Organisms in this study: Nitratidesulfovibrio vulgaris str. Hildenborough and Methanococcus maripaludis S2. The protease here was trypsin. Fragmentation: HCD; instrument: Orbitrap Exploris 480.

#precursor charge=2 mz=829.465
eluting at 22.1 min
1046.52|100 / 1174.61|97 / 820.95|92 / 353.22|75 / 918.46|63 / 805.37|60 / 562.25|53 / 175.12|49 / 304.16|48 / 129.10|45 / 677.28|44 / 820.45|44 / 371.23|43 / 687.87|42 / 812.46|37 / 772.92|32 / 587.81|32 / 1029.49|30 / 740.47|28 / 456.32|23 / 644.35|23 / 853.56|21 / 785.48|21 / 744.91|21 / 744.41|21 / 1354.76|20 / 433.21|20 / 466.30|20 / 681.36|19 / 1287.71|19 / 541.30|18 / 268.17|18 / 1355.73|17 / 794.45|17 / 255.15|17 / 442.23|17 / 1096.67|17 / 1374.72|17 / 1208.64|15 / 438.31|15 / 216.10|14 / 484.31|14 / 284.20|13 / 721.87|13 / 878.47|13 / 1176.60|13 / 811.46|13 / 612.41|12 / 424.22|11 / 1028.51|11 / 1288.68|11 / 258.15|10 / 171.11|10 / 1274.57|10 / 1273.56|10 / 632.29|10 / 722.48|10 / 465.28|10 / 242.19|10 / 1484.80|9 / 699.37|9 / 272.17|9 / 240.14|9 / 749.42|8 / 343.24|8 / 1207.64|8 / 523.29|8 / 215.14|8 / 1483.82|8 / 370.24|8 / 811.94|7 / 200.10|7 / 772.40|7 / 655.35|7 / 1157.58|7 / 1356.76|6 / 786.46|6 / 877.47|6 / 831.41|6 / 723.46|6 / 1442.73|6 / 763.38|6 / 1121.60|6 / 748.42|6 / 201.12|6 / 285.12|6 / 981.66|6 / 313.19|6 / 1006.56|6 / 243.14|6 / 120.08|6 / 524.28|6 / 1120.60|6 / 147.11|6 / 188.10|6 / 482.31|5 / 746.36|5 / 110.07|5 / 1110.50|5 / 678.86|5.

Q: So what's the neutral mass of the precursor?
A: Subtract 1.00728 from the m/z and multiply the result by 2: 1656.915 Da.

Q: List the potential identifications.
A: LGLSIKQLKDEEER [confident]

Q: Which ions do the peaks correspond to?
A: 175.12 y1 | 304.16 y2 | 433.21 y3 | 562.25 y4 | 677.28 y5 | 805.37 y6 | 918.46 y7 | 1046.52 y8 | 1174.61 y9 | 587.81 y9++ | 1287.71 y10 | 644.35 y10++ | 1374.72 y11 | 687.87 y11++ | 744.41 y12++ | 772.92 y13++ | 171.11 b2 | 284.20 b3 | 371.23 b4 | 484.31 b5 | 612.41 b6 | 740.47 b7 | 853.56 b8 | 981.66 b9 | 1096.67 b10 | 1354.76 b12 | 1483.82 b13 | 1028.51 y8-H2O | 1029.49 y8-NH3 | 1157.58 y9-NH3 | 678.86 y11-H2O++ | 353.22 b4-H2O | 466.30 b5-H2O | 343.24 a4 | 456.32 a5 | 820.45 prec-H2O++ | 820.95 prec-NH3++ | 201.12 internal LS | 240.14 internal GLS-H2O | 242.19 internal IK | 258.15 internal GLS | 370.24 internal IKQ | 744.91 y12++ iso1

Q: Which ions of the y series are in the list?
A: y1, y2, y3, y4, y5, y6, y7, y8, y9, y10, y11, y12 and y13.

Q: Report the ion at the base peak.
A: The ion observed at m/z 1046.52 is y8. It represents the last 8 residues (QLKDEEER), charge 1+.

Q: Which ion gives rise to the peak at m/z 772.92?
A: Peak at m/z 772.92, assigned y13++: the last 13 residues (GLSIKQLKDEEER), charge 2+.

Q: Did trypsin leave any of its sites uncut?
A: 2 in total, after K6 and K9.